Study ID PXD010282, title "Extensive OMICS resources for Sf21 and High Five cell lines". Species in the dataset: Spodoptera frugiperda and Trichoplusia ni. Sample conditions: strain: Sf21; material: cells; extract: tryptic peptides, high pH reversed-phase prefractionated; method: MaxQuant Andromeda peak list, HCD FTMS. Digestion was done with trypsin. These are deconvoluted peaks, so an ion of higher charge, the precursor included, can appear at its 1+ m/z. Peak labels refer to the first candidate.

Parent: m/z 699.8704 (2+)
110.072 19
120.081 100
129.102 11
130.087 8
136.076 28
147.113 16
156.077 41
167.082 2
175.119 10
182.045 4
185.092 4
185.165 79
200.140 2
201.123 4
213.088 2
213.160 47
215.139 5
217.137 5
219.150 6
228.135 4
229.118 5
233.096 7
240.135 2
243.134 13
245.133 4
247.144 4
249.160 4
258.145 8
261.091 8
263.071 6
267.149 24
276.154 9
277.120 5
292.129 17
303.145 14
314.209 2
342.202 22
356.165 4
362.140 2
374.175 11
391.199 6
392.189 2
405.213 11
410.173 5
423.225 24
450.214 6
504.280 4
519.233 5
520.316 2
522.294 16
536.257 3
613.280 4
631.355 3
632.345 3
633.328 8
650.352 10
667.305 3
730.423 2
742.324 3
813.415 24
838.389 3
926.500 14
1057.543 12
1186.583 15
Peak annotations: y1+ (147.11), y2+ (276.15), y3+ (423.23), y4+ (522.29), y5+ (650.35), y6+ (813.42), y7+ (926.50), y8+ (1057.54), y9+ (1186.58), b2+ (213.16), b3+ (342.20), y1-H2O+ (129.10), y1-NH3+ (130.09), y2-H2O+ (258.15), y3-H2O+ (405.21), y4-H2O+ (504.28), y5-H2O+ (632.35), y5-NH3+ (633.33), a2+ (185.17), a3+ (314.21), internal QV-CO (200.14), internal LE-CO (215.14), internal ML-CO (217.14), internal VF-CO (219.15), internal QV (228.14), internal EM-CO (233.10), internal LE (243.13), internal ML (245.13), internal VF (247.14), internal EM (261.09), internal FE (277.12), internal YQ (292.13), internal LEM-H2O (356.17), internal LEM (374.18), internal YQV (391.20), internal MLYQ (536.26), F immonium (120.08), Y immonium (136.08)
Proposed peptide: VLEMLYQVFEK (confidence 99%)
Modifications: none
Formula: C66H103N13O18S
Calculated mass: 1397.7265 Da
Intensity explained: 76%
Bonds covered: 9 of 10
Order not shown by the fragments: V1-L2